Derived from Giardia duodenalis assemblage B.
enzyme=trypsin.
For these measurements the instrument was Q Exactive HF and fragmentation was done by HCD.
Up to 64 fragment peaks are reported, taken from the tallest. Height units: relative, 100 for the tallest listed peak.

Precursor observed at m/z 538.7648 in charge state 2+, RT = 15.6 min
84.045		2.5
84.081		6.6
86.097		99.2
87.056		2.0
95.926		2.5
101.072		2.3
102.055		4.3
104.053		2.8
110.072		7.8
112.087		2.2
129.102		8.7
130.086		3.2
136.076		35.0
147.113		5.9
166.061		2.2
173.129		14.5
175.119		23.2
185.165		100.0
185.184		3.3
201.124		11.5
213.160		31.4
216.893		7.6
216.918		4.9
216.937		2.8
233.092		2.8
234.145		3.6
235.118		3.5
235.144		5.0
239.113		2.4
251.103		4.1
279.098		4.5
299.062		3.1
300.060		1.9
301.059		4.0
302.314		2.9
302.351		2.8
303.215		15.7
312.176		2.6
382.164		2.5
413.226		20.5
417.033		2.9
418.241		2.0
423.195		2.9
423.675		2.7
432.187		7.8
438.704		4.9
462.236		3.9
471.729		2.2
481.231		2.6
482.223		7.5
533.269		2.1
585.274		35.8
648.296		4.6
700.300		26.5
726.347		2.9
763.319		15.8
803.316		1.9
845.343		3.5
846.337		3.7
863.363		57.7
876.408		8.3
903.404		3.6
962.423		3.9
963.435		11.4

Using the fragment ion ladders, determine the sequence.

The precursor is at m/z 538.7648, its charge is 2+, and its neutral mass is 1075.515 Da.

With water plus a proton (19.018) as the starting point, the y ladder from the C-terminus reads:
y1 175.119: +156.101 = R
y2 303.215: +128.096 = K
y3 418.241: +115.026 = D
y4 533.269: +115.028 = D
y5 648.296: +115.027 = D
y6 763.319: +115.023 = D
y7 876.408: +113.089 = L/I
y8 963.435: +87.027 = S
Step from the final y ion to the whole peptide (MH+): 113.09 = L/I

The match is the peptide ISIDDDDKR. Its calculated mass is 1075.515 Da. Caveat: nothing in these steps tells L from I.

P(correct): 0.99
Ion assignments:
84.08,K-NH3 immonium
86.10,L/I immonium
112.09,R-NH3 immonium
173.13,a2
175.12,y1
201.12,b2
303.22,y2
382.16,y6++
418.24,y3
438.70,y7++
482.22,y8++
533.27,y4
648.30,y5
763.32,y6
876.41,y7
963.44,y8
Probable second peptide in the scan: LVYDGDTHR (2+), giving b2 213.16, y2 312.18, y3 413.23, y5 585.27, y6 700.30, y7 863.36